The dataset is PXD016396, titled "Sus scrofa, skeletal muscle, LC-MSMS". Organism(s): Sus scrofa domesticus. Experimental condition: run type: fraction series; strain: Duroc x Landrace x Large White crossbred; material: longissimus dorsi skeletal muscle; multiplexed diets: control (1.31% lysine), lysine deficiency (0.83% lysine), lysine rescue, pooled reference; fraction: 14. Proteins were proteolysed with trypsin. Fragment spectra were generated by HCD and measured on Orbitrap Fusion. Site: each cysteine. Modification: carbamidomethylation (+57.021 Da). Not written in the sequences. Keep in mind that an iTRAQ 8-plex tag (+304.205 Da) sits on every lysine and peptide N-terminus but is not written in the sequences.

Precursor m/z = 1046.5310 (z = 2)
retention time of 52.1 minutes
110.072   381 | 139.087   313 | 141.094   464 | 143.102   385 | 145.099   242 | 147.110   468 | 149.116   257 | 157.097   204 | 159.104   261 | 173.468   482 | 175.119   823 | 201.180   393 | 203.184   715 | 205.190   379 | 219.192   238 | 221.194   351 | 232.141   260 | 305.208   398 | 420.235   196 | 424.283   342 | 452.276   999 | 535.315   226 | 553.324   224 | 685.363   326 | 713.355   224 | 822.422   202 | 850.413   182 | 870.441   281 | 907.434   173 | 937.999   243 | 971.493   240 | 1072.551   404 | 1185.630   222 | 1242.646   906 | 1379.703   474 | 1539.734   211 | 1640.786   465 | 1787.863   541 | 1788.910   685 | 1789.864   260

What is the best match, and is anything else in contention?
FTCHGLTTGQSYIFR
Conf.: 99%

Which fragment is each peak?
110.072  H immonium
175.119  y1
424.283  a1
452.276  b1
535.315  b2-18
553.324  b2
685.363  y5
713.355  b3
822.422  a4
850.413  b4
870.441  y7
907.434  b5
971.493  y8
1072.551  y9
1185.630  y10
1242.646  y11
1379.703  y12
1539.734  y13
1640.786  y14

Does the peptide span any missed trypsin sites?
No, none.

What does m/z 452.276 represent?
At m/z 452.276: b1, corresponding to the first residue (F), charge 1+.